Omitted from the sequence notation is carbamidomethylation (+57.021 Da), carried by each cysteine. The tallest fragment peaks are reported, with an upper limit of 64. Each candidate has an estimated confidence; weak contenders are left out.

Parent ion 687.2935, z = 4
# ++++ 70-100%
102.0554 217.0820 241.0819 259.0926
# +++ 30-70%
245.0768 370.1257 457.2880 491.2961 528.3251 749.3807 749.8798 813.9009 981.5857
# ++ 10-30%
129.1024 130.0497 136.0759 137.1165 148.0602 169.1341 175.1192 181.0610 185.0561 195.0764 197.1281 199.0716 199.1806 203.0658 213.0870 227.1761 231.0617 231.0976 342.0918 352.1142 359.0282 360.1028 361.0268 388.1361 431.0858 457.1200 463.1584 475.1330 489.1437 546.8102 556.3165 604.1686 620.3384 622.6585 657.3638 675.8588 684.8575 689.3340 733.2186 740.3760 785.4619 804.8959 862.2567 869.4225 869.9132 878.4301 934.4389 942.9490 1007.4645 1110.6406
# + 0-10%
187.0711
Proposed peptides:
#1 DEDDEEEEEEEEEEPVKEAPGKR, probability 0.99
Theoretical neutral mass: 2745.1261 Da
Explained intensity: 78%
Protein's organism: Homo sapiens
Residues whose order the peaks leave open: D1-E2, P15-V16, P20-K22
Explained peaks: 102.0554 (immonium E), 169.1341 (internal PV-CO), 175.1192 (y_1+), 197.1281 (internal PV), 203.0658 (internal DD-CO), 217.0820 (a_2+), 231.0617 (internal DD), 231.0976 (internal EE-CO), 241.0819 (internal EE-H2O), 245.0768 (b_2+), 259.0926 (internal EE), 342.0918 (b_3-H2O+), 360.1028 (b_3+), 370.1257 (internal EEE-H2O), 388.1361 (internal EEE), 457.1200 (b_4-H2O+), 457.2880 (y_4+), 475.1330 (b_4+), 489.1437 (internal EDDE), 491.2961 (y_9++), 528.3251 (y_5+), 546.8102 (y_10-H2O++), 604.1686 (b_5+), 620.3384 (y_11++), 657.3638 (y_6+), 675.8588 (y_12-H2O++), 684.8575 (y_12++), 733.2186 (b_6+), 740.3760 (y_13-H2O++), 749.3807 (y_13++), 749.8798 (y_13++ iso1), 785.4619 (y_7+), 804.8959 (y_14-H2O++), 813.9009 (y_14++), 862.2567 (b_7+), 869.4225 (y_15-H2O++), 869.9132 (y_15-NH3++), 878.4301 (y_15++), 934.4389 (y_16-NH3++), 942.9490 (y_16++), 981.5857 (y_9+), 1007.4645 (y_17++)

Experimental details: Source organism: Homo sapiens. Sample details: material: breast tumour tissue (FFPE) spiked with super-SILAC mix. Precursor fragmentation: HCD.